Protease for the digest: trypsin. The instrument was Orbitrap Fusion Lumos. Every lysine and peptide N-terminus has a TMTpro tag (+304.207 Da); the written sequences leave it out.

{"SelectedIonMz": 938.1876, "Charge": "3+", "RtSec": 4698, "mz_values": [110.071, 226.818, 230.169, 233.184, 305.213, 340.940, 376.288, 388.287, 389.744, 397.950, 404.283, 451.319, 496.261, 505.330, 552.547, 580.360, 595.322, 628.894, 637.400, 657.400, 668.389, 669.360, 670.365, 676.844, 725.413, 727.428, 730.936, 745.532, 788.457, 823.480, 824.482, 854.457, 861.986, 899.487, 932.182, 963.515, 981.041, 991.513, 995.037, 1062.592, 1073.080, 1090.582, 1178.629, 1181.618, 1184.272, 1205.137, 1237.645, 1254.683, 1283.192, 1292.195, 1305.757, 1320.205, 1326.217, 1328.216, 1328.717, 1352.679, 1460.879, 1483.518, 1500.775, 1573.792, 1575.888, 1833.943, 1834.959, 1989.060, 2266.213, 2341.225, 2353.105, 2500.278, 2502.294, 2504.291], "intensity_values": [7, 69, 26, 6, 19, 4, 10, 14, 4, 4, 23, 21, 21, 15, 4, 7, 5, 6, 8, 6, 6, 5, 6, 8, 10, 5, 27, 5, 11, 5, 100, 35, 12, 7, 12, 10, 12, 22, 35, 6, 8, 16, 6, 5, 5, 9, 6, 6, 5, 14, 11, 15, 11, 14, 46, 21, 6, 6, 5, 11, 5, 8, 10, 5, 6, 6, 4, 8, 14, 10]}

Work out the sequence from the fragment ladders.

Neutral precursor mass: 2811.541 Da, from m/z 938.1876 at charge 3+.

y series, C-terminal residue first, counted from water plus a proton (19.018):
y1 451.319: +432.301 = K(+304.21)
y2 580.360: +129.041 = E
y3 727.428: +147.068 = F
y4 824.482: +97.054 = P
y 1460.879: +636.397 = residues left unassigned
y 1575.888: +115.009 = D
From the final y ion to the full peptide (MH+): 1236.66 = residues left unassigned

b fragments, read from the N-terminus, starting with one proton (1.007):
b1 404.283: +403.276 = V with the terminal +304.21
b2 505.330: +101.047 = T
b3 668.389: +163.059 = Y
b4 725.413: +57.024 = G
b5 854.457: +129.044 = E
b6 991.513: +137.056 = H
b7 1090.582: +99.069 = V
b8 1237.645: +147.063 = F
b9 1352.679: +115.034 = D
b 1989.060: +636.381 = residues left unassigned

Sequence with mass gaps: VTYGEHVFD[636.381 Da]PFEK.

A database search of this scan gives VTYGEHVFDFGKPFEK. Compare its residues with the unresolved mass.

- FGK[+304.2071]: calculated 636.392, observed 636.381
Whole peptide: calculated 2811.542 Da, measured 2811.541.

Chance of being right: 99%
Assignments:
ion	m/z
y1 +K	451.319
y2 +E	580.360
y3 +F	727.428
y4 +P	824.482
y5^2 +K	628.894
y6^2 +G	657.400
y7 +F	1460.879
y7^2	730.936
y8 +D	1575.888
y8^2	788.457
y9^2 +F	861.986
y13^2	1073.080
y15^2 +TY	1205.137
b1 +V	404.283
b2 +T	505.330
b3 +Y	668.389
b4 +G	725.413
b5 +E	854.457
b6 +H	991.513
b6^2	496.261
b7 +V	1090.582
b8 +F	1237.645
b9 +D	1352.679
b9^2	676.844
b12 +FGK	1989.060
b12^2	995.037
b15^2 +PFE	1181.618
a1	376.288
a6	963.515
a7	1062.592
precursor-H2O^3	932.182
internal-FGK	637.400
immonium H	110.071
whole tag	305.213